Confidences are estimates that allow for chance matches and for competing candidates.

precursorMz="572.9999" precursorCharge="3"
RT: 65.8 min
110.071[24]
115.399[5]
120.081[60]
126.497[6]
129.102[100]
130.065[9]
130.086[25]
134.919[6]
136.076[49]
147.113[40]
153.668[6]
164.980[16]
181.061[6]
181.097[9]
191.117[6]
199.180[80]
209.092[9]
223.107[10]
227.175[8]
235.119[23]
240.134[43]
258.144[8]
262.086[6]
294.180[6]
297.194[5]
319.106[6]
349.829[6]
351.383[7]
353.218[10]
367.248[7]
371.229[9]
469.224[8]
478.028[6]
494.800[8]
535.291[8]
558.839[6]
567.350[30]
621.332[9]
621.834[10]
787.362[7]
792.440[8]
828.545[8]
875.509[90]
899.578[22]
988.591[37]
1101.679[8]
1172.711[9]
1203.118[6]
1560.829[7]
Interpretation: LIGNM(+15.99)ALLPLRSQFK, high, 99%
Backbone bonds with an ion: 7 of 14 | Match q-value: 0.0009 | From protein: Actin-related protein 2/3 complex subunit 3 (Arpc3, Q9JM76) | Measured neutral mass: 1715.978 Da
Explained peaks:
120.081 → imm F
129.102 → y1-H2O
130.086 → y1-NH3
147.113 → y1
199.180 → a2
227.175 → b2
262.086 → int(NM(+15.99))
294.180 → y2
319.106 → int(GNM(+15.99))
367.248 → int(PLR)
494.800 → y8(2+)
875.509 → y7
988.591 → y8
1101.679 → y9
1172.711 → y10

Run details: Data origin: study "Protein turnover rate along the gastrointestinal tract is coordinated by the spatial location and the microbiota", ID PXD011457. Organism(s): Mus musculus. The study measures protein turnover and expression of intestinal epithelial cell proteins in mice by in vivo stable isotope labelling over time. Five intestinal segments are compared, and germ-free mice are compared with conventionally raised mice. Recorded for this sample: fraction: SAX fraction pH 3. Protein cleavage by trypsin. Fragmentation by HCD.